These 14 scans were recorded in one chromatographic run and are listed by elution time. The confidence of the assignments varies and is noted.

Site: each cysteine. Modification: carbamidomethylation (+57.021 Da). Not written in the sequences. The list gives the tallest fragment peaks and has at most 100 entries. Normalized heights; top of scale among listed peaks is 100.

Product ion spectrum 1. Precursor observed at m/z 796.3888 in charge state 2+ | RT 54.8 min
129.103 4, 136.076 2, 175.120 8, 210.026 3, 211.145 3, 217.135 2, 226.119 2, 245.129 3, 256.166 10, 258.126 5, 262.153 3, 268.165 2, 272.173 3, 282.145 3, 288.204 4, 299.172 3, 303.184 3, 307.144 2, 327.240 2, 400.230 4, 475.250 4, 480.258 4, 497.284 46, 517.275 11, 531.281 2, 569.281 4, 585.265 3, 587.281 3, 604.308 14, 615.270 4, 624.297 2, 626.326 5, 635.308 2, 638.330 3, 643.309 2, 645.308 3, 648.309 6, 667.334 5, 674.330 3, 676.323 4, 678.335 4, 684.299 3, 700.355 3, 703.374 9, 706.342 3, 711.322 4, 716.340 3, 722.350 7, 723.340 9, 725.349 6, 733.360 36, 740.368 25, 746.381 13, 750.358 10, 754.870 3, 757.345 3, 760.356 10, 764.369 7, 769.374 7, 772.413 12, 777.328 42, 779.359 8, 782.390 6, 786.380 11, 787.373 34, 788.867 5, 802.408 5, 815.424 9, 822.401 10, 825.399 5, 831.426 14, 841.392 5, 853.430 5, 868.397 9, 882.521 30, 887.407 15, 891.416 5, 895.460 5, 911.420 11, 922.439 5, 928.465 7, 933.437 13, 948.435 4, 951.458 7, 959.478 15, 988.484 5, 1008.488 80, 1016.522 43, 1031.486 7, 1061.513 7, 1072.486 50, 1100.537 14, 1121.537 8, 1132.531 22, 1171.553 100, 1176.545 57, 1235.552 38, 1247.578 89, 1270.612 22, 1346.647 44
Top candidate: FPVACGQQVSPASSR selected as M+1 0.99
Formula: C67H107N21O22S
Monoisotopic mass: 1589.7620 Da
Annotation:
1171.55,b11
1247.58,y12
1176.55,y11
1346.65,y13
1016.52,y10
787.37,prec-NH3++
959.48,y9
831.43,y8
604.31,y6
517.28,y5
760.36,b7
703.37,y7
175.12,y1
722.35,y14++
480.26,y9++
587.28,y6-NH3
262.15,y2
245.13,b2
268.17,int. PVA
624.30,y12++
217.14,a2

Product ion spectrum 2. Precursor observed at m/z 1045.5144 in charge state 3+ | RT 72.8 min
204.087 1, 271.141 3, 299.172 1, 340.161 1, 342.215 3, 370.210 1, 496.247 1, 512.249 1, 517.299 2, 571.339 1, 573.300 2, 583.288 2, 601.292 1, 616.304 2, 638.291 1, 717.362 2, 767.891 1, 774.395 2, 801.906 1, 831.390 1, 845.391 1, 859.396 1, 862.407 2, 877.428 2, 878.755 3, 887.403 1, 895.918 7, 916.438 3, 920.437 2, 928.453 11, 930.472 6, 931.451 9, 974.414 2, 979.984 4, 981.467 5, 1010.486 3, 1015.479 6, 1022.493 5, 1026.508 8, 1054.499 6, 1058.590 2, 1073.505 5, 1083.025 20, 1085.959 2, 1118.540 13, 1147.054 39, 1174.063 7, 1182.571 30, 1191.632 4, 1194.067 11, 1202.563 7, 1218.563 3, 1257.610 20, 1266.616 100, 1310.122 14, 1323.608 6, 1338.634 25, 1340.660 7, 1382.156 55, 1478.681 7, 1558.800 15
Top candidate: AAAGVSGSPAAGAGFTGEDEEELKRQEELQK selected as M+2 0.90
Formula: C131H210N38O51
Monoisotopic mass: 3131.5007 Da
Annotation:
1266.62,y23++
1382.16,y26++
1147.05,y20++
1182.57,y21++
1338.63,y25++
1083.03,y18++
1257.61,y23-H2O++
1558.80,y12
1310.12,y24++
1118.54,y19++
1174.06,y21-NH3++
1054.50,y17++
342.22,a5
271.14,b4
1058.59,y8
573.30,a8
774.40,y6
583.29,b8-H2O
517.30,y4
496.25,b7-H2O
299.17,int. AAGV
370.21,b5
601.29,b8

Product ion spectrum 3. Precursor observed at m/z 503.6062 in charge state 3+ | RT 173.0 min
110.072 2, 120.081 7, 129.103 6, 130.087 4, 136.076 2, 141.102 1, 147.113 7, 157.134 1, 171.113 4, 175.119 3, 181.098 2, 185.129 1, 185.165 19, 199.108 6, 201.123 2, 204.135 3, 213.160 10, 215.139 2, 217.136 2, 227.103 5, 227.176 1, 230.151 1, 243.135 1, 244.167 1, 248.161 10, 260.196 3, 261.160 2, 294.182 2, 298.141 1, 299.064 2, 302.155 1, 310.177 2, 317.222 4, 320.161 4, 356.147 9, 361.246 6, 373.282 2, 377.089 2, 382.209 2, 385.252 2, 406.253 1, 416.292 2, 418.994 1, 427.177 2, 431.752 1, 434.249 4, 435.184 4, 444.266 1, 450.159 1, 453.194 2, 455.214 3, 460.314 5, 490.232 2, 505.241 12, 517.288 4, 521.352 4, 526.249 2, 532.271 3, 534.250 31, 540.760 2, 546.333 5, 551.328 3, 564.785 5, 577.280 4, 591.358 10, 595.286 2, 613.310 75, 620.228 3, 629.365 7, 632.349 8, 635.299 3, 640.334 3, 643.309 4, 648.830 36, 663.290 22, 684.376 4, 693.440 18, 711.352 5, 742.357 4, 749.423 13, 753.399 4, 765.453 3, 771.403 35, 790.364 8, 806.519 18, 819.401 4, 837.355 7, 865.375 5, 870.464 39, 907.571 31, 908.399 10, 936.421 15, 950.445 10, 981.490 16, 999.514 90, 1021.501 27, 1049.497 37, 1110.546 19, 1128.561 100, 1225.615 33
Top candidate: unassigned

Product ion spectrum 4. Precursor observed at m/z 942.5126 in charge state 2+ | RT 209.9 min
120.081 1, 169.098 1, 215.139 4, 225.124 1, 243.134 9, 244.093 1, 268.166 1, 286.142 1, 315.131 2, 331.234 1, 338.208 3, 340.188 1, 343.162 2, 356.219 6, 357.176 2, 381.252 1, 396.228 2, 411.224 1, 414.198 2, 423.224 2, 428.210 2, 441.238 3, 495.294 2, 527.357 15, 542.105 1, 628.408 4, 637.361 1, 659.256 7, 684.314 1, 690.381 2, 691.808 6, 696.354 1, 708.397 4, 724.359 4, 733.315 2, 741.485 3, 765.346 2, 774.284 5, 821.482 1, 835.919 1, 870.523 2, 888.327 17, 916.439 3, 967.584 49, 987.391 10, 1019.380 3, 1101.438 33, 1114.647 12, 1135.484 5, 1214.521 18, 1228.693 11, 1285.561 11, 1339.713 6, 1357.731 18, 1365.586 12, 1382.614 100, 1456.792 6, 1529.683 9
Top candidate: AIGDAVENFPELTPVAIK 0.99
Formula: C86H138N20O27
Monoisotopic mass: 1883.0040 Da
Annotation:
967.58,y9
1357.73,y12
527.36,y5
1114.65,y10
1228.69,y11
1456.79,y13
1339.71,y12-H2O
628.41,y6
741.49,y7
414.20,int. AVEN
343.16,int. VEN
870.52,y8
357.18,b4
428.21,b5
331.23,y3
340.19,int. PEL
244.09,int. GDA
268.17,int. PVA
286.14,int. IGD
120.08,imm(F)

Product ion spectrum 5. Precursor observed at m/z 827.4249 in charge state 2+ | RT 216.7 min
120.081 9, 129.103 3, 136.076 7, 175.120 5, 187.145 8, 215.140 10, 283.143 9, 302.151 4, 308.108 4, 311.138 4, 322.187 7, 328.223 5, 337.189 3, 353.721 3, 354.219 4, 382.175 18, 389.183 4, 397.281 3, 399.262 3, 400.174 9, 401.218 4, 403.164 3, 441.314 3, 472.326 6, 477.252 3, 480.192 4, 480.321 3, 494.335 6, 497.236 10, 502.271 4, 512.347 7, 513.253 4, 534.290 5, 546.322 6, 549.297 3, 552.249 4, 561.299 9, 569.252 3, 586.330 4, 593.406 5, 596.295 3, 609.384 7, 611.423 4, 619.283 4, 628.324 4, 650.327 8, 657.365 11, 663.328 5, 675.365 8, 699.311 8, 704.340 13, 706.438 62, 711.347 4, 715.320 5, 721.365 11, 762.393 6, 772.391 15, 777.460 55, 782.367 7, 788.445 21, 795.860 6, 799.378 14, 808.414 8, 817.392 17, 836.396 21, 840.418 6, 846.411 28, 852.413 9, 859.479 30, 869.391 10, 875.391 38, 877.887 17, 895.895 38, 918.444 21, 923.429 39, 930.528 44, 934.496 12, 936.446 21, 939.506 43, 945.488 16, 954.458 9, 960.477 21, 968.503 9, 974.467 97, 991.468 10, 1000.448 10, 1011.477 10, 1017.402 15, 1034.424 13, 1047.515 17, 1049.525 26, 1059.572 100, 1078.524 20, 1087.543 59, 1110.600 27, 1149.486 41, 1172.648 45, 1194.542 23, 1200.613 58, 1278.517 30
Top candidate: ATFCIEAALENATIK selected as M+2 0.99
Formula: C72H118N18O24S
Monoisotopic mass: 1650.8287 Da
Annotation:
1059.57,y10
1172.65,y11
930.53,y9
859.48,y8
788.45,y7
657.37,y6-H2O
120.08,imm(F)
675.37,y6
546.32,y5
480.19,b4
302.15,b3-H2O
129.10,y1-H2O

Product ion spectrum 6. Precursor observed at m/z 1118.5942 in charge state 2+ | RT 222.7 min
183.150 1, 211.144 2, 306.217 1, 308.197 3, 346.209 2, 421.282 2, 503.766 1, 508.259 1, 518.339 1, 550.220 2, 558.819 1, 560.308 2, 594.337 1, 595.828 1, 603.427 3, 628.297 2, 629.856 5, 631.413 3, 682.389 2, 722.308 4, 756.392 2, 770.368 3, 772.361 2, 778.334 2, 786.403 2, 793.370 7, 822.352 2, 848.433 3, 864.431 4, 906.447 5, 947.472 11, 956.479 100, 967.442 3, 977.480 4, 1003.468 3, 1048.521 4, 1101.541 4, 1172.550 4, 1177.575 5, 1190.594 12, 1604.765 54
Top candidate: LPLPPLPTSEAAAALACSEAQK selected as M+1 0.99
Formula: C98H163N25O32S
Monoisotopic mass: 2234.1617 Da
Annotation:
956.48,y19++
1604.77,y16
1190.59,y12
947.47,y19-H2O++
906.45,y8
977.48,y9
1172.55,y12-H2O
1101.54,y11-H2O
1048.52,y10
722.31,y6
308.20,int. PLP
631.41,b6
603.43,a6
421.28,b4
211.14,b2
346.21,y3
518.34,b5
306.22,b3-H2O
183.15,a2

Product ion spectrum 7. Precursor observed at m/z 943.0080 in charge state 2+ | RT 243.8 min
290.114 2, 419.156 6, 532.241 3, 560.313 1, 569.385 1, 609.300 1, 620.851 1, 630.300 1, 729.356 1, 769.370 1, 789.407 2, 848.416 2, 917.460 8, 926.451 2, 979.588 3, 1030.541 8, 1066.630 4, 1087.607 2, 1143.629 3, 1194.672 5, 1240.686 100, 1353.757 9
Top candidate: W[+31.9898]AELLPLLQQCQVVR 0.85 or none of these 0.15
Formula: C84H137N23O24S
Monoisotopic mass: 1883.9928 Da
Annotation:
1240.69,y10
1353.76,y11
917.46,y7
1030.54,y8
419.16,b3
1143.63,y9
532.24,b4
290.11,b2
789.41,y6
620.85,y10++

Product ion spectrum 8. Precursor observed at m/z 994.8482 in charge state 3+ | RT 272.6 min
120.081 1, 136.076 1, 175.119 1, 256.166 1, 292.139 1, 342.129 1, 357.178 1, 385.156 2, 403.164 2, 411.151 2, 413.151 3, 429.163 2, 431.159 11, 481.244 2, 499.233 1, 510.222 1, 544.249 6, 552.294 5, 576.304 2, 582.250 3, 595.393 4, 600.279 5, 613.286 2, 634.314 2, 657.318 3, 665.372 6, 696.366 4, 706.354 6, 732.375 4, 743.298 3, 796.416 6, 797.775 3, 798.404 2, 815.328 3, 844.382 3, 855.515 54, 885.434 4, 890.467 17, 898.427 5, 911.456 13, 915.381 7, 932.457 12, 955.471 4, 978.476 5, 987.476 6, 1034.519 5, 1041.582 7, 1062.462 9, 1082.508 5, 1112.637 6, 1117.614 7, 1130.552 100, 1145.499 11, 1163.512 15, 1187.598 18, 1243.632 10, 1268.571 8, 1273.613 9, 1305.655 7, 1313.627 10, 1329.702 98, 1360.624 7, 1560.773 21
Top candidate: LYPTIHTVFDPHGFLIPTPEPATFDR selected as M+1 0.85 or none of these 0.15
Formula: C142H205N33O38
Monoisotopic mass: 2980.5123 Da
Annotation:
1130.55,y10
1187.60,b10
932.46,y8
1243.63,y11
706.35,y6
552.29,int. PHGFL
955.47,y17++
175.12,y1
120.08,imm(F)
136.08,imm(Y)
292.14,int. PHG

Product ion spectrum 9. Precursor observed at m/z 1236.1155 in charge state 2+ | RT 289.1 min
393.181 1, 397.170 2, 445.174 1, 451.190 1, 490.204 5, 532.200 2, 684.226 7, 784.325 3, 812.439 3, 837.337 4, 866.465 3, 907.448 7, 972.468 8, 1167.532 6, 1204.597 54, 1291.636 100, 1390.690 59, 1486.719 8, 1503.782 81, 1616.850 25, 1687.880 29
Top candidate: EADFSSFAILVSPAETTVVW[+31.9898]NR 0.35 or none of these 0.65
Annotation:
1291.64,y11
1503.78,y13
1390.69,y12
1204.60,y10
1687.88,y15
1616.85,y14
907.45,y7
490.20,y3-NH3
837.34,b8-H2O
784.33,b7
532.20,b5-H2O
445.17,b4-H2O

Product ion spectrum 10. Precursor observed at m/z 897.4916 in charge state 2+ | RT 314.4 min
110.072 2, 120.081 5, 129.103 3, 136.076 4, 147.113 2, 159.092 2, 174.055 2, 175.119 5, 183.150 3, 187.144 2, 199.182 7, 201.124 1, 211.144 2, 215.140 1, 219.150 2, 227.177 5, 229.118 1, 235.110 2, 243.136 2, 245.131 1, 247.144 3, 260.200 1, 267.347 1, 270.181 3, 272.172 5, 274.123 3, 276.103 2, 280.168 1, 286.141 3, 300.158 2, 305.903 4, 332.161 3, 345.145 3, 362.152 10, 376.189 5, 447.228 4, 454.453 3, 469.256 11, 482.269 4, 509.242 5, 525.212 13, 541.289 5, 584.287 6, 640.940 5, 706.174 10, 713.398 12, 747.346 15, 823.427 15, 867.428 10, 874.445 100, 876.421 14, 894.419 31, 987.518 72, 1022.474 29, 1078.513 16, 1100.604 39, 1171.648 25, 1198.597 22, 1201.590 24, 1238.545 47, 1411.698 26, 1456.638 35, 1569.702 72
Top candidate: FVFDLAILPVGGYEPR selected as M+1 0.99
Formula: C87H129N19O22
Monoisotopic mass: 1791.9560 Da
Annotation:
874.45,y8
987.52,y9
1100.60,y10
1171.65,y11
376.19,int. FDL
272.17,y2
509.24,b4
175.12,y1
120.08,imm(F)
136.08,imm(Y)
447.23,int. FDLA
247.14,b2
219.15,a2
300.16,int. DLA

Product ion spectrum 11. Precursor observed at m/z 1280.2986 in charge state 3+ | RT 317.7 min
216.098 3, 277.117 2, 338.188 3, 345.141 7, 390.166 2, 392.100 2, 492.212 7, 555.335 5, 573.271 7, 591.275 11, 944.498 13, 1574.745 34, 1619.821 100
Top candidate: SQEFVVPYESGMTTTSVFQVPEHLEAPVFVYYR selected as M+2 0.55 or SQEFVVPYESGMTTTSVFQ[+0.9840]VPEHLEAPVFVYYR selected as M+1 0.05 or none of these 0.40
Annotation (best match):
1619.82,y13
591.28,b5
573.27,b5-H2O
345.14,b3
492.21,b4
216.10,b2
338.19,y2
390.17,int. PYE
277.12,int. EF

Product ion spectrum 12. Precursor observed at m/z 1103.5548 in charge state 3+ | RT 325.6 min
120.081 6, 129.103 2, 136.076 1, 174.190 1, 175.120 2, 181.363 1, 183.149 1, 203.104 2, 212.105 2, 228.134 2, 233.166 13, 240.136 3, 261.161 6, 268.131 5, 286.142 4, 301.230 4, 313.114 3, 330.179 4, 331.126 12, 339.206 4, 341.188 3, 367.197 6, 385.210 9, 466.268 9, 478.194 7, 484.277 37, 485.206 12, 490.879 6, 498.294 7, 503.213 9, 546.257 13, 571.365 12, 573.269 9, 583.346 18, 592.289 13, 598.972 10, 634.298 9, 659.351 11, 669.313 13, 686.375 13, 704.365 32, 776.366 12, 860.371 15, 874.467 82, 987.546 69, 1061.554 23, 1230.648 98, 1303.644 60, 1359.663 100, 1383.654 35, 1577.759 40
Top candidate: FLSENLPSTVVVLTDDSMEGWISTDAQKPK selected as M+1 0.90
Formula: C146H231N35O50S
Monoisotopic mass: 3306.6330 Da
Annotation:
1230.65,y11
874.47,y8
987.55,y9
1577.76,y14
484.28,int. PSTVV
704.37,b6
583.35,int. PSTVVV
233.17,a2
686.38,y6
571.37,y5
331.13,int. SEN
573.27,b5-H2O
385.21,y7-H2O++
261.16,b2
120.08,imm(F)
268.13,int. PST-H2O
286.14,int. PST
330.18,b3-H2O
313.11,int. SEN-H2O
129.10,y1-H2O
228.13,int. NL

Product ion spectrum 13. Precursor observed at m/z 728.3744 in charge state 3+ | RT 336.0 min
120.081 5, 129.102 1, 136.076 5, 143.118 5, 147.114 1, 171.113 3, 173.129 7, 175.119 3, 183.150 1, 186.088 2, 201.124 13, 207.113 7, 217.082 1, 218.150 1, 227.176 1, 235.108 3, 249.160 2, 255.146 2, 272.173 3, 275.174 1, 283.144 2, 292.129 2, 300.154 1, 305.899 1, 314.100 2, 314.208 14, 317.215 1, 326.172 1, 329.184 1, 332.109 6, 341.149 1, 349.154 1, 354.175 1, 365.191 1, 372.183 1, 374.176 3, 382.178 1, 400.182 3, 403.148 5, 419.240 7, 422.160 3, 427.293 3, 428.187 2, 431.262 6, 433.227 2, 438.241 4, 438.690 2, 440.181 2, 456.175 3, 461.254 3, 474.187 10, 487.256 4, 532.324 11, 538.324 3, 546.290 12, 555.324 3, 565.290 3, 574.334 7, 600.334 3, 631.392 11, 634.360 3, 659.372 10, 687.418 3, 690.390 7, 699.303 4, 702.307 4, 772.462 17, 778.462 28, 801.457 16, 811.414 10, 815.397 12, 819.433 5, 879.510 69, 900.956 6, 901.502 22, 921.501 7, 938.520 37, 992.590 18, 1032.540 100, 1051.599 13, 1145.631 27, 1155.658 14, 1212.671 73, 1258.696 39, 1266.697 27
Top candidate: SFFYEELSQLHNILSQAR selected as M+1 0.99
Formula: C99H148N26O30
Monoisotopic mass: 2181.0855 Da
Annotation:
938.52,y8
1266.70,y11
801.46,y7
1051.60,y9
574.33,y5
207.11,a2
690.39,y12++
921.50,y8-NH3
900.96,y15++
120.08,imm(F)
819.43,y14++
136.08,imm(Y)
687.42,y6
461.25,y4
175.12,y1
235.11,b2
382.18,b3

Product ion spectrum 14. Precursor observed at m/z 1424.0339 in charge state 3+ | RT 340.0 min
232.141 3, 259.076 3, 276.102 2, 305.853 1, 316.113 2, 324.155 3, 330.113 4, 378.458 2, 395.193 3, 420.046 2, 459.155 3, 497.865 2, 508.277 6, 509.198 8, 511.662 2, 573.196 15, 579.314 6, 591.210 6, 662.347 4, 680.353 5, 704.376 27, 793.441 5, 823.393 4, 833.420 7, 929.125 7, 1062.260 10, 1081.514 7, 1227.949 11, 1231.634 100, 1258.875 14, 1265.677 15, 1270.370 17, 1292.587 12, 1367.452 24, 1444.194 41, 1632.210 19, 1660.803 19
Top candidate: QM[+15.9949]AEDPPEALATLPTLSLEDVDKEGEEIPTSIEPFLDGR selected as M+1 0.60 or none of these 0.40
Annotation:
1231.63,y11
704.38,y6
573.20,b5-H2O
833.42,y7
508.28,int. PPEAL
591.21,b5
579.31,int. PPEALA
330.11,b3-NH3
459.16,b4-NH3
232.14,y2
395.19,int. PPEA
324.16,int. PPE
259.08,b2-NH3
316.11,int. AED
276.10,b2

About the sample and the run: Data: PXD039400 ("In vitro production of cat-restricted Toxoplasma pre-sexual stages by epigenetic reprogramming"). Species in the dataset: Homo sapiens and Toxoplasma gondii RH. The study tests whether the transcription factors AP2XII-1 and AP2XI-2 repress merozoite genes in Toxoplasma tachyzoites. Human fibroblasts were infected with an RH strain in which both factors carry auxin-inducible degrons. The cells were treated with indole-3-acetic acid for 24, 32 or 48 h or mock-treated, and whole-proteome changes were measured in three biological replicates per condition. Recorded for this sample: strain: RH AP2XII-1 mAID / AP2XI-2 mAID; material: infected human foreskin fibroblast cells; genotype: AP2XII-1 and AP2XI-2 conditional double knockdown (auxin-inducible degron); treatment: indole-3-acetic acid (AP2 depletion); time: 48 h; medium: DMEM with 10% fetal bovine serum. Peptides were produced with trypsin as the protease. Note that the instrument was Q Exactive HF.